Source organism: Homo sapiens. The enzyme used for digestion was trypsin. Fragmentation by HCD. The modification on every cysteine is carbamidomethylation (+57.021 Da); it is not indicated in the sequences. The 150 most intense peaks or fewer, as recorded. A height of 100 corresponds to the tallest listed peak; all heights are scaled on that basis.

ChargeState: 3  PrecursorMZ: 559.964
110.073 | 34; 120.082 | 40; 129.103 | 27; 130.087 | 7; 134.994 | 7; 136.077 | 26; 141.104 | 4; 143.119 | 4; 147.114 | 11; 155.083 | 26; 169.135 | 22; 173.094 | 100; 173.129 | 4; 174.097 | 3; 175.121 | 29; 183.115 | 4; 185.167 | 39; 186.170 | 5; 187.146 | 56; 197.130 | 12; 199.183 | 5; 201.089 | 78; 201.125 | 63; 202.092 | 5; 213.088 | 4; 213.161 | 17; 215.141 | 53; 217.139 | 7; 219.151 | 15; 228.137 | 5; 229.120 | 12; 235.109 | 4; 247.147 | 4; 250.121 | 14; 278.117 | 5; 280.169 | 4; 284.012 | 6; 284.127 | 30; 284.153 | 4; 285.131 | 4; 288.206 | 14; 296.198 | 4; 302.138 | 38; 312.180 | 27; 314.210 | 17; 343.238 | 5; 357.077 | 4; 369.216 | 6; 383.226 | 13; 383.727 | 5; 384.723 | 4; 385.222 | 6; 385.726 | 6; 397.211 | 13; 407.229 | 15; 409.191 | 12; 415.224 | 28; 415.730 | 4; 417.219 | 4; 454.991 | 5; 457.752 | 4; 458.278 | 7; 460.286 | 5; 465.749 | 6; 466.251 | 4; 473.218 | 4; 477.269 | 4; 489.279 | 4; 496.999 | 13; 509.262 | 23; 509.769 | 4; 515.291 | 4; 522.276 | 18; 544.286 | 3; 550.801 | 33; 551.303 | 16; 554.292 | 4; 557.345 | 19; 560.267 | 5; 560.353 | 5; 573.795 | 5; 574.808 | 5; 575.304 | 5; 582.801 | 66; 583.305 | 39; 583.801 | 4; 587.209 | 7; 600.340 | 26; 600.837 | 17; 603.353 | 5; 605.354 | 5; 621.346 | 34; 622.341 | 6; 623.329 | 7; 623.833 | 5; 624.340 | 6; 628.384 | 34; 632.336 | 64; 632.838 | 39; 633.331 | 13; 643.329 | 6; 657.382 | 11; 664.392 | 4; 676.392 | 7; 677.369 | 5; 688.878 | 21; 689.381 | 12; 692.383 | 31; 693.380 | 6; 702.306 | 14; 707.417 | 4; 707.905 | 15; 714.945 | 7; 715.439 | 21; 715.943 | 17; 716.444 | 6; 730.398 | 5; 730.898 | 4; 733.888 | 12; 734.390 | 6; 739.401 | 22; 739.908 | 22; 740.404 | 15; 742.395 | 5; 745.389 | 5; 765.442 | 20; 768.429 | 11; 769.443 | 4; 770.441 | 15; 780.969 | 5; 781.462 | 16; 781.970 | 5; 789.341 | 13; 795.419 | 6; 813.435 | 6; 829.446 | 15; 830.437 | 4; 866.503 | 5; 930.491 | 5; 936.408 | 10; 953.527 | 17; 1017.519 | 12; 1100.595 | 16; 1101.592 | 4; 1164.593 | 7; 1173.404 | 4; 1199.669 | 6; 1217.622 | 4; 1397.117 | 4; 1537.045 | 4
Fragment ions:
175.121 → y1
409.191 → y3
522.276 → y4
621.346 → y5
692.383 → y6
829.446 → y7
930.491 → y8
465.749 → y8++
1017.519 → y9
509.262 → y9++
1164.593 → y10
582.801 → y10++
632.336 → y11++
688.878 → y12++
739.401 → y13++
201.089 → b2
302.138 → b3
415.224 → b4
458.278 → y4-CH4SO
557.345 → y5-CH4SO
628.384 → y6-CH4SO
765.442 → y7-CH4SO
953.527 → y9-CH4SO
477.269 → y9-CH4SO++
1100.595 → y10-CH4SO
550.801 → y10-CH4SO++
573.795 → y10-H2O++
1199.669 → y11-CH4SO
600.340 → y11-CH4SO++
623.329 → y11-H2O++
730.398 → y13-H2O++
795.419 → y14-NH3++
284.127 → b3-H2O
397.211 → b4-H2O
173.094 → a2
554.292 → parent-NH3+++
173.129 → int. IS-CO
183.115 → int. IS-H2O
185.167 → int. LV-CO
187.146 → int. TL-CO
197.130 → int. TL-H2O
201.125 → int. IS
213.161 → int. LV
215.141 → int. TL
219.151 → int. VF-CO
235.109 → int. FS
247.147 → int. VF
296.198 → int. TLV-H2O
314.210 → int. TLV
473.218 → int. FSTH
110.073 → Imm-H
120.082 → Imm-F
174.097 → a2 isotope
186.170 → int. LV-CO isotope
202.092 → b2 isotope
285.131 → b3-H2O isotope
466.251 → y8++ isotope
551.303 → y10-CH4SO++ isotope
583.305 → y10++ isotope
583.801 → y10++ 2nd isotope
600.837 → y11-CH4SO++ isotope
623.833 → y11-H2O++ isotope
624.340 → y11-H2O++ 2nd isotope
632.838 → y11++ isotope
689.381 → y12++ isotope
693.380 → y6 isotope
730.898 → y13-H2O++ isotope
739.908 → y13++ isotope
740.404 → y13++ 2nd isotope
1101.592 → y10-CH4SO isotope
What it could be:
1. AETLVFSTHAVISM[+15.9949]R | 0.99
Elemental formula: C73H120N20O23S
Monoisotopic mass: 1676.8556 Da
Protein match: G protein-activated inward rectifier potassium channel 2 (KCNJ6, P48051)
Residues: 200-214
Organism: Homo sapiens
Neutral mass: 1676.870 Da
Residues the ladder does not order: A1-E2, S13-M14